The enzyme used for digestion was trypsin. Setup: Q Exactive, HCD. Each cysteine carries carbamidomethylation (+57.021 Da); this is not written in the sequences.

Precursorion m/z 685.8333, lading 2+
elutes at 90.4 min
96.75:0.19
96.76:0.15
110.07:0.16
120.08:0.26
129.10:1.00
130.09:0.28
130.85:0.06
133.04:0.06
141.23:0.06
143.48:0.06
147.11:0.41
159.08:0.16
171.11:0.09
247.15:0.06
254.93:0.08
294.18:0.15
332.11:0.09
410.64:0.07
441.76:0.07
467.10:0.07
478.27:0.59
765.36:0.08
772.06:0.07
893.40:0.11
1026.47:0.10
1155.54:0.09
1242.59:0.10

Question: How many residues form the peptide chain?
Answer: 12 residues.

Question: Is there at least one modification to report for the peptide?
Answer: No reportable modification.

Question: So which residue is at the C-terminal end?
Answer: It is lysine (K).

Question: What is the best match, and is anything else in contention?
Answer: KSEFNDATPSFK, 0.99

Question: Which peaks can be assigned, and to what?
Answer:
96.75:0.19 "unknown"
96.76:0.15 "unknown"
110.07:0.16 "unknown"
120.08:0.26 "Imm-F"
129.10:1.00 "y1-H2O"
130.09:0.28 "y1-NH3"
130.85:0.06 "unknown"
133.04:0.06 "unknown"
141.23:0.06 "unknown"
143.48:0.06 "unknown"
147.11:0.41 "y1"
159.08:0.16 "unknown"
171.11:0.09 "unknown"
247.15:0.06 "unknown"
254.93:0.08 "unknown"
294.18:0.15 "y2"
332.11:0.09 "unknown"
410.64:0.07 "unknown"
441.76:0.07 "unknown"
467.10:0.07 "unknown"
478.27:0.59 "y4"
765.36:0.08 "y7"
772.06:0.07 "unknown"
893.40:0.11 "b8"
1026.47:0.10 "y9"
1155.54:0.09 "y10"
1242.59:0.10 "y11"